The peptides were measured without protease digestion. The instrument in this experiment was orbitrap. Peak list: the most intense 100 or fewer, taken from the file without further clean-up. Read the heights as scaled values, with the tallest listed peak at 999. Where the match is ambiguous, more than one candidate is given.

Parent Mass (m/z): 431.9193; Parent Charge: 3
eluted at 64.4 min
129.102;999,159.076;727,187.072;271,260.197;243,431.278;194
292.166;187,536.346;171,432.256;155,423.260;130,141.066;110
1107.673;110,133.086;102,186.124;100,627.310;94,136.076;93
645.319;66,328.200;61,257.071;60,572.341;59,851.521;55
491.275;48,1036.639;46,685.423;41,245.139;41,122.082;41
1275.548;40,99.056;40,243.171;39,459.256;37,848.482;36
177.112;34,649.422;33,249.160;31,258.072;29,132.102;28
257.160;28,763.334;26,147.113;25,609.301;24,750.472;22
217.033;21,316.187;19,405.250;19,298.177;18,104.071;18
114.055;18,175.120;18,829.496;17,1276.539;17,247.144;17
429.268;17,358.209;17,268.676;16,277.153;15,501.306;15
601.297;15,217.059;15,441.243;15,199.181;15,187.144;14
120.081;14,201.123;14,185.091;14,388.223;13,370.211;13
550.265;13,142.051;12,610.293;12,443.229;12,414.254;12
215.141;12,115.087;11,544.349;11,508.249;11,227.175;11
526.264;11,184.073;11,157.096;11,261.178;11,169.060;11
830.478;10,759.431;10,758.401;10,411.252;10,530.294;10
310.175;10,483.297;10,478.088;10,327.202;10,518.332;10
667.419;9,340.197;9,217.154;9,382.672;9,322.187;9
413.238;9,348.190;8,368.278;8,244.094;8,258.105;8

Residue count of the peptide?
It has 12 residues.

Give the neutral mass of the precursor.
1292.736 Da, from (m/z − 1.00728) × 3.

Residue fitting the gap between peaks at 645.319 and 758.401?
They sit 113.082 apart, and that matches leucine or isoleucine (L/I) (residue mass 113.084).

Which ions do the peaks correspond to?
y1: 132.102
immonium Y: 136.076
a2: 159.076
b2-H2O: 169.060
int. GK: 186.124
b2: 187.072
int. TI-CO: 187.144
int. IL-CO: 199.181
int. TI: 215.141
int. IL: 227.175
y2-NH3: 243.171
int. LY-CO: 249.160
int. AGK: 257.160
b3: 258.105
y2: 260.197
y4^2: 268.676
int. LY: 277.153
int. YK: 292.166
int. TTI-H2O: 298.177
int. TTI: 316.187
int. AAGK: 328.200
int. AGKT: 358.209
y3-H2O: 405.250
y3: 423.260
int. TTIL: 429.268
b5: 443.229
y4-H2O: 518.332
b6-H2O: 526.264
y4: 536.346
b7-H2O: 627.310
b7: 645.319
y5: 649.422
y6: 750.472
b8: 758.401
y7: 851.521
y9: 1036.639
y10: 1107.673

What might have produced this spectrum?
DAAGKTTILYKL 99%